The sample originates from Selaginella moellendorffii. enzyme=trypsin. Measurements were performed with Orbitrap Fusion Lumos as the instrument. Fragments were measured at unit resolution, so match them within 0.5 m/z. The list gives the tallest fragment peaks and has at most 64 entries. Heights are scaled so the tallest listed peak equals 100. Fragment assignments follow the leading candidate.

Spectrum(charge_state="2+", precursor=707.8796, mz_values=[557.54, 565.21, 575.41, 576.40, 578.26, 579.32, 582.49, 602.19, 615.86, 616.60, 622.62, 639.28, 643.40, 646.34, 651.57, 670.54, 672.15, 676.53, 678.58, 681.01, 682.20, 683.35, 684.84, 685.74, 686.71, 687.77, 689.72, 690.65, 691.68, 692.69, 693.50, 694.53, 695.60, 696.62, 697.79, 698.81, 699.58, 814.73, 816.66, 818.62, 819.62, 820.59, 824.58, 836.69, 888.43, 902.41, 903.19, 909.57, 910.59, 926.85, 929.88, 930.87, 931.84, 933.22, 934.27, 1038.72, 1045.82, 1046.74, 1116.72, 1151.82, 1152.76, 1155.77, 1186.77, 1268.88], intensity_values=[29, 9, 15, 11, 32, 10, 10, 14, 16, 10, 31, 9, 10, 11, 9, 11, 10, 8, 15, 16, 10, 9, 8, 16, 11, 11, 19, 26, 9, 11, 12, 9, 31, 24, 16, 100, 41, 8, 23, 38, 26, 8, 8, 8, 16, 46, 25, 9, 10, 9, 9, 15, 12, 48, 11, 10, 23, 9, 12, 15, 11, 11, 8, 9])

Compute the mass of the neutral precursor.
Result 1413.745 Da; calc: (m/z − 1.00728) × 2.

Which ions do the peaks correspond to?
y5-H2O 557.54 | y5 575.41 | b6-NH3 582.49 | b7-NH3 695.60 | precursor-H2O 2+ 698.81 | y8 816.66 | y9 930.87 | y10 1045.82 | y10 13C 1046.74 | y11 1116.72 | b12 1155.77 | b13 1268.88

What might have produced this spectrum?
IANADNLGATVDLK, high